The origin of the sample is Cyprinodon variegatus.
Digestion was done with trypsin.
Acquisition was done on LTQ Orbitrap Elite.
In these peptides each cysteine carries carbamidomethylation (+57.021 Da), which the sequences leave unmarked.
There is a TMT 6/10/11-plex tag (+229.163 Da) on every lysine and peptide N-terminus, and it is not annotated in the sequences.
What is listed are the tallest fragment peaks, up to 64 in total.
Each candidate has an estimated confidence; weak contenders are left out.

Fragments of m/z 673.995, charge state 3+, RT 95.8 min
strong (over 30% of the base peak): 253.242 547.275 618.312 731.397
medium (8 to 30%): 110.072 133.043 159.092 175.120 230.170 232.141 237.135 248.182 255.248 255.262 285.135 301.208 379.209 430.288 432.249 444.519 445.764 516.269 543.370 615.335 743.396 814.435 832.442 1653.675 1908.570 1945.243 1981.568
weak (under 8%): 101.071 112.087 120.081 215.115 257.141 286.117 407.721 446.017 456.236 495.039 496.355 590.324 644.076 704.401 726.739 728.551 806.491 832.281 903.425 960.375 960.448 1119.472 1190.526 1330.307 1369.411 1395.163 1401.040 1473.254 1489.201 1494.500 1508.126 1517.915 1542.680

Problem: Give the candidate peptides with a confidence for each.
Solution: AMDALTNNGCQVHFGR - very strong, 99%

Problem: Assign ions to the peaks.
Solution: 175.12 y1 +R, 232.14 y2 +G, 379.21 y3 +F, 516.27 y4 +H, 615.34 y5 +V, 743.40 y6 +Q, 903.43 y7 +C, 960.45 y8 +G, 301.21 b1 +A, 432.25 b2 +M, 547.28 b3 +D, 618.31 b4 +A, 731.40 b5 +L, 832.44 b6 +T, 215.12 y2-NH3, 814.44 b6-H2O, 237.14 VH internal, 257.14 HF-CO internal, 285.14 HF internal, 286.12 NNG internal, 101.07 Imm-Q, 110.07 Imm-H, 112.09 Imm-R-NH3, 120.08 Imm-F, 133.04 Imm-C(cam), 230.17 tag ion

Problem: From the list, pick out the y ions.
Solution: y1, y2, y3, y4, y5, y6, y7 and y8.